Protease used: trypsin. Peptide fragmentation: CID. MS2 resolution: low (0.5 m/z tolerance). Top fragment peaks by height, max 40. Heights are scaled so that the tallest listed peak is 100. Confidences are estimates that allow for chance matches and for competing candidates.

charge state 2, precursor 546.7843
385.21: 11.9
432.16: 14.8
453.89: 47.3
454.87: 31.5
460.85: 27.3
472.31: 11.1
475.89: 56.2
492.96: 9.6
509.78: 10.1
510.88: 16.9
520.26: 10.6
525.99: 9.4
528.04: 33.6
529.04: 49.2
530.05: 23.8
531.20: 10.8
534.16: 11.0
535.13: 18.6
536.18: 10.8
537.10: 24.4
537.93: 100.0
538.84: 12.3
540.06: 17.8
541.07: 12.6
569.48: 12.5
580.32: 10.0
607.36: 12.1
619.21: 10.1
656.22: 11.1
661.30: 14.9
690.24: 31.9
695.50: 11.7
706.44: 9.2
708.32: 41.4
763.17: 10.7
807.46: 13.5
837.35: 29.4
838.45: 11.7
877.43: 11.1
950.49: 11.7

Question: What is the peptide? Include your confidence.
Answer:
* AAIETMDITK (secure, 99%)

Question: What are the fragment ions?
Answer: 385.21 = b4, 475.89 = y8 2+, 537.93 = parent-H2O 2+, 607.36 = y5, 708.32 = y6, 837.35 = y7, 838.45 = y7 M+1, 950.49 = y8